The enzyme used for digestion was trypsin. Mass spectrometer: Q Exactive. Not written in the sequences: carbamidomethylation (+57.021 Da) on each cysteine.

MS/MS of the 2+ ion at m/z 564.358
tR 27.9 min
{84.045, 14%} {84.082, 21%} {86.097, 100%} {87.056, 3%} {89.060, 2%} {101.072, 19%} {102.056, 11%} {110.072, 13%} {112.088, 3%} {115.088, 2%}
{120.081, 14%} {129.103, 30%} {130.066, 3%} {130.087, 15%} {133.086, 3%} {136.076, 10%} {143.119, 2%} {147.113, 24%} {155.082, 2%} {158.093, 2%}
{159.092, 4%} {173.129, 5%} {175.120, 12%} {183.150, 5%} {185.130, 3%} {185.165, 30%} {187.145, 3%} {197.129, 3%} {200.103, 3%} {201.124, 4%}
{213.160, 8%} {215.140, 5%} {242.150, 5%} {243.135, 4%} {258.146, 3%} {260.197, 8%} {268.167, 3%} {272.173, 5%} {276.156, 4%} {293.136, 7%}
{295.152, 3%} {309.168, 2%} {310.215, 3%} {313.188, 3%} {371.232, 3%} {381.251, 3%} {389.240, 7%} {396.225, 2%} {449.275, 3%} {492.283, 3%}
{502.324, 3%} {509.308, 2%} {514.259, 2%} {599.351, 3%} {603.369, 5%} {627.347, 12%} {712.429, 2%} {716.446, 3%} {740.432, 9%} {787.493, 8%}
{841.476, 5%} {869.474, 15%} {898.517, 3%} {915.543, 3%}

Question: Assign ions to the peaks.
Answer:
147.113  y1 +K
276.156  y2 +E
389.240  y3 +L
502.324  y4 +I
603.369  y5 +T
787.493  y7 +AL
915.543  y8 +Q
213.160  b2 +VL
129.103  y1-H2O
130.087  y1-NH3
258.146  y2-H2O
371.232  y3-H2O
898.517  y8-NH3
449.275  y8-H2O²⁺
185.165  a2
185.130  AL internal
187.145  LT-CO internal
197.129  LT-H2O internal
200.103  QA internal
215.140  LT internal
242.150  LQ internal
243.135  LE internal
313.188  LQA internal
84.045  Imm-E-H2O
84.082  Imm-K-NH3
86.097  Imm-L/I
101.072  Imm-Q
102.056  Imm-E

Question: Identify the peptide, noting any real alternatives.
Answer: VLQALTILEK
Match confidence: 0.99
Not ruled out: none

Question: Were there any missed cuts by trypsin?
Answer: None.

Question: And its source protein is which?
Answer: UDP-N-acetylglucosamine 2-epimerase (NITMOv2_3487, A0A0K2GG94), residues 325 to 334.